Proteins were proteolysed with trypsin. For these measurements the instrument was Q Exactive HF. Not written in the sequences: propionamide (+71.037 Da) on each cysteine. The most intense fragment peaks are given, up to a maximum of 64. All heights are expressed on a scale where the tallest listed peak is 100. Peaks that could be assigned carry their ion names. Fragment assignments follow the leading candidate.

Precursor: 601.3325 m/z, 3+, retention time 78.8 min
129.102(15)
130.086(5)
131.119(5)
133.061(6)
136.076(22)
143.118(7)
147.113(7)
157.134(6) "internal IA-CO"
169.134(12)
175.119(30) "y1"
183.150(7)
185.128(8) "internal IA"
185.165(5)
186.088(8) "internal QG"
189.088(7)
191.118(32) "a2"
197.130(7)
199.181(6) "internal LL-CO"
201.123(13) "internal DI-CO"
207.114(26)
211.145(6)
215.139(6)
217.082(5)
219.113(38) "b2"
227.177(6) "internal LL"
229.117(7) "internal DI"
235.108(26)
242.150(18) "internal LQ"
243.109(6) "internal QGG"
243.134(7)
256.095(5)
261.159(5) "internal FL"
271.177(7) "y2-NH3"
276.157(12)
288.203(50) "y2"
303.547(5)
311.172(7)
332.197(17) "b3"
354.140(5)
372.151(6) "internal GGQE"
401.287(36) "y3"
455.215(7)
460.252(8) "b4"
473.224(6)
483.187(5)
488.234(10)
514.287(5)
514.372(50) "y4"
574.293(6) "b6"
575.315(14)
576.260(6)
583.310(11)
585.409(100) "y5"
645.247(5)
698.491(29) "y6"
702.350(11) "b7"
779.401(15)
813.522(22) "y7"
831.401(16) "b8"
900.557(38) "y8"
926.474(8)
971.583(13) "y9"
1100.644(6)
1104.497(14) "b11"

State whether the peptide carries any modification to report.
No, none to report.

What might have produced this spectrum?
AFLQGGQEASDIALLLR
Conf.: 0.99
Next best: none found

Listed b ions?
b2, b3, b4, b6, b7, b8 and b11.

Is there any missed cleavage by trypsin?
Missed cleavages: none.